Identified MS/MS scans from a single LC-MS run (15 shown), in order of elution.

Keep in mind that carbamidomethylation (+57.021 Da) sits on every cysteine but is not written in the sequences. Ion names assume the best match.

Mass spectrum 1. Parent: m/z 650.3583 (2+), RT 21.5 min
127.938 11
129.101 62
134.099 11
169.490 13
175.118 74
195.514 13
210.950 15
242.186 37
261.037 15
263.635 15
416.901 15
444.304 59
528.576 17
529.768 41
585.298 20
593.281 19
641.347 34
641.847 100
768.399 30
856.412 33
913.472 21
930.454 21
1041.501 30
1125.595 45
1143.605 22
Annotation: 175.118 (y1 +R) | 444.304 (y3 +LR) | 529.768 (y8^2+) | 242.186 (b2 +LK) | 856.412 (b7) | 1125.595 (b9 +LR) | 1041.501 (y8-NH3) | 585.298 (y9-NH3^2+) | 641.347 (precursor-H2O^2+) | 641.847 (precursor-NH3^2+)
Peptide call: LKQQNEDLRR 90%

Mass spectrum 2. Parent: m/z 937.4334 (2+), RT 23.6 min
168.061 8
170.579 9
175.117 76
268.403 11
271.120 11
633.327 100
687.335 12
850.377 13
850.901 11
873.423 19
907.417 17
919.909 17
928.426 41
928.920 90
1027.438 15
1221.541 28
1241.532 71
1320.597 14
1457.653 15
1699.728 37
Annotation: 175.117 (y1 +R) | 633.327 (y5) | 1221.541 (y10) | 1320.597 (y11 +V) | 1457.653 (y12 +H) | 1027.438 (b8) | 1241.532 (b10 +VD) | 1699.728 (b14) | 850.377 (b14^2+) | 271.120 (b2-NH3) | 928.426 (precursor-H2O^2+) | 928.920 (precursor-NH3^2+)
Peptide call: MREHVMNEVDTNKDR 90%

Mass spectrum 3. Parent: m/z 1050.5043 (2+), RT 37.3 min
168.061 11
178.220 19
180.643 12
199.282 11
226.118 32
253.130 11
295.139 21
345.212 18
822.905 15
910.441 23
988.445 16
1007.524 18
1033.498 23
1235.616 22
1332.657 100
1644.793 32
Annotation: 345.212 (y3 +PTK) | 910.441 (y8) | 1235.616 (y11 +PEV) | 1332.657 (y12 +P) | 1644.793 (y15 +PSQ) | 822.905 (y15^2+) | 226.118 (internal-PQ)
Peptide call: ETPQPSQPPEVPAHEMPTK 90%

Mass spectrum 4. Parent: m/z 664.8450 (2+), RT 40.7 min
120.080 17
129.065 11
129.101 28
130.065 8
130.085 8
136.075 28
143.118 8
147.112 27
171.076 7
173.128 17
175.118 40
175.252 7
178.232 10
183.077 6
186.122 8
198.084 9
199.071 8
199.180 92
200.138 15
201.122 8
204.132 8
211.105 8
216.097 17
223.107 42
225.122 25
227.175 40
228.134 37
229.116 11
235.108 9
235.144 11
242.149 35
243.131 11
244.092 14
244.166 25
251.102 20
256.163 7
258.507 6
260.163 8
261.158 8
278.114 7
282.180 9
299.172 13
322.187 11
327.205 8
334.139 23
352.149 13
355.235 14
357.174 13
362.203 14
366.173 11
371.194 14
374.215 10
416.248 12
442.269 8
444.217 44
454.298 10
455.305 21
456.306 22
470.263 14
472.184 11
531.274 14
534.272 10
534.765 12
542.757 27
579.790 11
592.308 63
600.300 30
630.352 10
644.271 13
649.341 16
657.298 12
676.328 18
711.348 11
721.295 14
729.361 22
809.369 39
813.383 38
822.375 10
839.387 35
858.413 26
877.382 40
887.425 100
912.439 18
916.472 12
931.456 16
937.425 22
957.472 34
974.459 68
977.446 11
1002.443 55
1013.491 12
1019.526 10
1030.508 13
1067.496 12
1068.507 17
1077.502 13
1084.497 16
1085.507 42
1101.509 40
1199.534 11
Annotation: 147.112 (y1 +K) | 244.166 (y2 +P) | 416.248 (y4 +TA) | 531.274 (y5 +D) | 630.352 (y6 +V) | 887.425 (y8 +PC) | 444.217 (y8^2+) | 974.459 (y9 +S) | 227.175 (b2 +LL) | 355.235 (b3 +Q) | 442.269 (b4 +S) | 129.101 (y1-H2O) | 130.085 (y1-NH3) | 1084.497 (y10-H2O) | 1085.507 (y10-NH3) | 542.757 (y10-H2O^2+) | 1068.507 (b10-NH3) | 199.180 (a2) | 472.184 (internal-PCVD) | 644.271 (internal-PCVDTA)
Peptide call: LLQSPCVDTAPK 99%

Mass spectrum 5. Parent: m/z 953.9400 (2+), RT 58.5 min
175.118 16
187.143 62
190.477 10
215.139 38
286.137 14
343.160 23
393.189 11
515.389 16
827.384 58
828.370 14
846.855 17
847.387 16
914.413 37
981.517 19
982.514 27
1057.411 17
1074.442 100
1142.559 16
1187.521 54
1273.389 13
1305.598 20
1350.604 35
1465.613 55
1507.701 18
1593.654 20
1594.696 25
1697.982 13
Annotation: 175.118 (y1 +R) | 393.189 (y3 +SM) | 827.384 (y7) | 914.413 (y8 +S) | 1074.442 (y9 +C) | 1187.521 (y10 +I) | 1350.604 (y11 +Y) | 1465.613 (y12 +D) | 1593.654 (y13 +Q) | 215.139 (b2 +TI) | 1057.411 (y9-NH3) | 187.143 (a2) | 343.160 (internal-VQD)
Peptide call: TIVQDYICSPHAESMR 99%

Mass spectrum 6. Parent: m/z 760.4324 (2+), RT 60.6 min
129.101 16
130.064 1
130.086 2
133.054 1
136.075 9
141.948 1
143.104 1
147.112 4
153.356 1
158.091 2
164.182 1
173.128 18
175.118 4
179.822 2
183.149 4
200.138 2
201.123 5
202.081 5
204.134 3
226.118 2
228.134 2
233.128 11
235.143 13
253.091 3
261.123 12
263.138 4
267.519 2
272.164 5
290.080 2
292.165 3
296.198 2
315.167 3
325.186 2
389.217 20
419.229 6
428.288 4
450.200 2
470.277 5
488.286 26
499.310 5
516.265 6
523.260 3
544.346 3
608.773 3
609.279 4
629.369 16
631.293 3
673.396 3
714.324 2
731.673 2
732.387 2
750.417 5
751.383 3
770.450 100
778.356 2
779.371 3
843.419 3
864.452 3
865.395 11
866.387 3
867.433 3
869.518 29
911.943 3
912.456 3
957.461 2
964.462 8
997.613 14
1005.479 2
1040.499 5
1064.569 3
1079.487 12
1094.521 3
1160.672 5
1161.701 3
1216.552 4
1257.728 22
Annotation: 175.118 (y1 +R) | 673.396 (y7) | 770.450 (y8 +P) | 869.518 (y9 +V) | 997.613 (y10 +K) | 499.310 (y10^2+) | 1160.672 (y11 +Y) | 1257.728 (y12 +P) | 629.369 (y12^2+) | 263.138 (b2 +YV) | 750.417 (b6) | 158.091 (y1-NH3) | 235.143 (a2) | 173.128 (internal-SL-CO) | 201.123 (internal-SL) | 226.118 (internal-PAG) | 228.134 (internal-AGV) | 233.128 (internal-PY-CO) | 261.123 (internal-PY) | 292.165 (internal-YK) | 315.167 (internal-AGVS) | 325.186 (internal-VPAG) | 389.217 (internal-PYK) | 488.286 (internal-VPYK) | 136.075 (imm. Y)
Peptide call: YVPYKVPAGVSLAR 99%

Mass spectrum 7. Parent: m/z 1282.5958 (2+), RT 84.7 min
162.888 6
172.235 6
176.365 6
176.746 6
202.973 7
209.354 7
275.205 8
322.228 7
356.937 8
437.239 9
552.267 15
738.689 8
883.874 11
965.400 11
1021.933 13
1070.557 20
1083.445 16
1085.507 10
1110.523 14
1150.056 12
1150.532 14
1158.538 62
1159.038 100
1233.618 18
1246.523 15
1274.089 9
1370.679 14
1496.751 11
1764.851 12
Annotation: 275.205 (y2 +KK) | 1070.557 (y9) | 1233.618 (y10 +Y) | 1370.679 (y11 +H) | 1158.538 (y19^2+) | 1274.089 (precursor-NH3^2+) | 437.239 (internal-PPLE) | 552.267 (internal-PPLED) | 1159.038 (y19^2+ isotope)
Peptide call: FTPPLEDSCFHYGFNSNYLKK 90%

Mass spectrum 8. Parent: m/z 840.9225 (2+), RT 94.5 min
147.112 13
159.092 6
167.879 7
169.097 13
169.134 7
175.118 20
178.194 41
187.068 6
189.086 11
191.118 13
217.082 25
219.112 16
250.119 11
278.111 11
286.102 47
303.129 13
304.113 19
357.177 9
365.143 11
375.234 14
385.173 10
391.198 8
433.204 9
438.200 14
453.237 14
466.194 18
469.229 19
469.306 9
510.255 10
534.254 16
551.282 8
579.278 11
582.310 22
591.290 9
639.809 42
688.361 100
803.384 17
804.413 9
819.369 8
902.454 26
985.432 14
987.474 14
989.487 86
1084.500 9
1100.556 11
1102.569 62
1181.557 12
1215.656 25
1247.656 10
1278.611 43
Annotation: 175.118 (y1 +R) | 375.234 (y3 +LS) | 688.361 (y6 +PTD) | 803.384 (y7 +D) | 902.454 (y8 +V) | 989.487 (y9 +S) | 1102.569 (y10 +I) | 1215.656 (y11 +L) | 189.086 (b2 +TS) | 303.129 (b3 +N) | 466.194 (b4 +Y) | 579.278 (b5 +L) | 286.102 (b3-NH3) | 438.200 (a4) | 551.282 (a5) | 217.082 (internal-TD) | 250.119 (internal-NY-CO) | 278.111 (internal-NY) | 365.143 (internal-SNY) | 391.198 (internal-NYL)
Peptide call: TSNYLISVDPTDLSR 99%

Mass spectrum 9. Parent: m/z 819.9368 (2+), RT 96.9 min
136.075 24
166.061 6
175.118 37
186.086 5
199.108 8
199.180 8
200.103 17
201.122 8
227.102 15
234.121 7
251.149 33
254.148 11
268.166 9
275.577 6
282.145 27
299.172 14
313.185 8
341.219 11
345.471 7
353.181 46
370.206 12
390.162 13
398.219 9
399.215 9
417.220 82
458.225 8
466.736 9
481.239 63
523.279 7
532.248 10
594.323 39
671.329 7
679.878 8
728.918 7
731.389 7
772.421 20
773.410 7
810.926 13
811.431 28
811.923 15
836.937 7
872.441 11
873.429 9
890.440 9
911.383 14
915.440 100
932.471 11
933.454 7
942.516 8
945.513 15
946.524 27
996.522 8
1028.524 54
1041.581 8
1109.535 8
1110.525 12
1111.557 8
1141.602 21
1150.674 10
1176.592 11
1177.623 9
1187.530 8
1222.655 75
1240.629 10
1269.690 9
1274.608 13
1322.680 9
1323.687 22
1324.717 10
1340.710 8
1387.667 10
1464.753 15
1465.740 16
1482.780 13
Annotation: 175.118 (y1 +R) | 417.220 (y3 +QN) | 532.248 (y4 +D) | 932.471 (y7 +PFR) | 466.736 (y7^2+) | 523.279 (y8^2+ +L) | 282.145 (b3 +[-17.0265]-QAV) | 353.181 (b4 +A) | 481.239 (b5 +Q) | 594.323 (b6 +I) | 1222.655 (b11) | 1464.753 (b13 +QN) | 671.329 (y5-NH3) | 915.440 (y7-NH3) | 458.225 (y7-NH3^2+) | 1028.524 (y8-NH3) | 1141.602 (y9-NH3) | 1340.710 (y11-NH3) | 254.148 (a3) | 810.926 (precursor-H2O^2+) | 811.431 (precursor-NH3^2+) | 200.103 (internal-AQ) | 299.172 (internal-VAQ) | 313.185 (internal-AQI) | 370.206 (internal-AVAQ)
Peptide call: [-17.0265]-QAVAQILPFRDQNR 99%

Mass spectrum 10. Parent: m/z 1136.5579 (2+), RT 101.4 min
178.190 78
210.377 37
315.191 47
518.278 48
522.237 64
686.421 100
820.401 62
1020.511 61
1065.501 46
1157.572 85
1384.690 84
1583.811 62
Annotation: 522.237 (y4) | 820.401 (y7 +GQL) | 1020.511 (y9 +SI) | 1157.572 (y10 +H) | 1384.690 (y12 +VQ) | 1583.811 (y14 +AQ)
Peptide call: NFGQELAQVQHSIGQLCNTK 90%

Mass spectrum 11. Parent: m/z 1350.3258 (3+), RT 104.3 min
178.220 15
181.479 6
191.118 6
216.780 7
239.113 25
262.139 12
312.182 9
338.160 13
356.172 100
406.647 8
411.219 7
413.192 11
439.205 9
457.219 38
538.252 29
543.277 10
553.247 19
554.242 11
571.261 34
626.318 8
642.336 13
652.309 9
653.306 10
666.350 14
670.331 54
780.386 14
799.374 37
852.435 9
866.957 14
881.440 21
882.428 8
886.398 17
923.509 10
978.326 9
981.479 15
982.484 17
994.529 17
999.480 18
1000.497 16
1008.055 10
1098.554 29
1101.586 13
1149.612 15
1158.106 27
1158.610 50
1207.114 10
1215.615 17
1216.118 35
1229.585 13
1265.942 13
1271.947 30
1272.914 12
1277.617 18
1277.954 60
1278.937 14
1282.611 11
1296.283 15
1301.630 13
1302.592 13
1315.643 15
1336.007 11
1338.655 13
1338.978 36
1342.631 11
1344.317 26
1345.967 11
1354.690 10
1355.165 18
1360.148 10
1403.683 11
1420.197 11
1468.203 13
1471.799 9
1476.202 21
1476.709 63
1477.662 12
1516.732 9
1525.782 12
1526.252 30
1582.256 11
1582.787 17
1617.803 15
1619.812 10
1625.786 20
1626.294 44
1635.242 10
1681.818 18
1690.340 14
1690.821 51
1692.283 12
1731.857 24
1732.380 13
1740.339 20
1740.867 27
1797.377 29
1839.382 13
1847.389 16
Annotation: 262.139 (y2 +DK) | 538.252 (y4 +FE) | 666.350 (y5 +K) | 780.386 (y6 +N) | 881.440 (y7 +T) | 994.529 (y8 +L) | 1315.643 (y11 +PSH) | 1008.055 (y17^2+) | 1158.106 (y20^2+ +NGE) | 1215.615 (y21^2+ +D) | 1354.690 (y23^2+ +YD) | 1476.202 (y25^2+ +NE) | 1625.786 (y28^2+ +SLV) | 1690.340 (y29^2+ +E) | 1847.389 (y32^2+ +TNV) | 1277.617 (y33^3+ +H) | 356.172 (b3 +FAH) | 457.219 (b4 +T) | 571.261 (b5 +N) | 670.331 (b6 +V) | 799.374 (b7 +E) | 886.398 (b8 +S) | 999.480 (b9 +L) | 1098.554 (b10 +V) | 1149.612 (y20-NH3^2+) | 1207.114 (y21-NH3^2+) | 1516.732 (y26-H2O^2+) | 1681.818 (y29-NH3^2+) | 338.160 (b3-H2O) | 439.205 (b4-H2O) | 553.247 (b5-H2O) | 554.242 (b5-NH3) | 652.309 (b6-H2O) | 653.306 (b6-NH3) | 981.479 (b9-H2O) | 1626.294 (b29-H2O^2+) | 191.118 (a2) | 642.336 (a6) | 1344.317 (precursor-H2O^3+) | 239.113 (internal-HT) | 982.484 (b9-H2O isotope) | 1158.610 (y20^2+ isotope) | 1216.118 (y21^2+ isotope) | 1277.954 (y33^3+ isotope) | 1476.709 (y25^2+ isotope)
Peptide call: FAHTNVESLVNEYDDNGEGIILFRPSHLTNKFEDK 99%

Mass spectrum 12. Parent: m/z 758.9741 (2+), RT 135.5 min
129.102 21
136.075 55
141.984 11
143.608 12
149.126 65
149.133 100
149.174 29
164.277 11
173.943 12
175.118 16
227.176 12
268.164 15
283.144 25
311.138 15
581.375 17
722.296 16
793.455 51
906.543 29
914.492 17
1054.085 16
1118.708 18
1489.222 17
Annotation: 581.375 (y5) | 793.455 (y7 +PD) | 906.543 (y8 +L) | 1118.708 (y10 +LV) | 227.176 (b2 +LL) | 129.102 (y1-H2O)
Peptide call: LLTALVLPDLLHAK 90%

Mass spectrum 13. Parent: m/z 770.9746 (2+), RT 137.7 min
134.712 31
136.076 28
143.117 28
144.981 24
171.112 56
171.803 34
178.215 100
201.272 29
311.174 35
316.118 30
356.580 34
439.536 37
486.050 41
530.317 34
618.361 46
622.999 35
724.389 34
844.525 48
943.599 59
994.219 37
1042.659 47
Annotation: 618.361 (y6) | 844.525 (y8 +LL) | 943.599 (y9 +V) | 1042.659 (y10 +V) | 171.112 (b2 +VA) | 143.117 (a2)
Peptide call: VAVASAVVLLGPVAFK 90%

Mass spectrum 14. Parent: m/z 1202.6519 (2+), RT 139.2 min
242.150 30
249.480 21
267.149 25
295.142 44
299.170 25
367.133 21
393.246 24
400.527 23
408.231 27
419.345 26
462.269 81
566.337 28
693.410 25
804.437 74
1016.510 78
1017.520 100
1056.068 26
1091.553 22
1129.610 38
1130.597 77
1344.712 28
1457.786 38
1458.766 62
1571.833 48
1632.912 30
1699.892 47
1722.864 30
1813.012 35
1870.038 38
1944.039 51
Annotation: 462.269 (y4) | 804.437 (y7 +ARD) | 1016.510 (y9 +PD) | 1129.610 (y10 +L) | 1457.786 (y13 +NTI) | 295.142 (b2 +FF) | 408.231 (b3 +L) | 1056.068 (b19^2+) | 267.149 (a2) | 299.170 (internal-LQG) | 1017.520 (y9 isotope)
Peptide call: FFLQGIQLNTILPDARDPAFK 90%

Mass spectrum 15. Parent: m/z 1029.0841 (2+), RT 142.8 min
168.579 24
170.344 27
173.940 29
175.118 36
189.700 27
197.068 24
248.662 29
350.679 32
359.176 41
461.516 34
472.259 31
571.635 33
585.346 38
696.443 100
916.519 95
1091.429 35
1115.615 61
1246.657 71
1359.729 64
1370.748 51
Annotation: 175.118 (y1 +R) | 696.443 (y6) | 916.519 (y8 +GY) | 1115.615 (y10 +QA) | 1246.657 (y11 +M) | 1359.729 (y12 +L) | 472.259 (b4) | 585.346 (b5 +L) | 359.176 (internal-LMN)
Peptide call: LLMNLILMQAGYPPITIR 90%

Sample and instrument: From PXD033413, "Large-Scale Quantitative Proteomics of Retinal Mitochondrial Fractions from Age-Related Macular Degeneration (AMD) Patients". The sample is from Homo sapiens. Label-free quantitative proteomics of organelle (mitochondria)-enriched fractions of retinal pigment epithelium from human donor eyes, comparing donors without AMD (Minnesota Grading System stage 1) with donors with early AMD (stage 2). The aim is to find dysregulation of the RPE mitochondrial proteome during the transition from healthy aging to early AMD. Conditions of this sample: material: retinal pigment epithelium, organelle-enriched fraction; clinical group: no AMD (Minnesota Grading System stage 1). Proteolytic enzyme: trypsin. What were the spectra measured on? Orbitrap Fusion Lumos.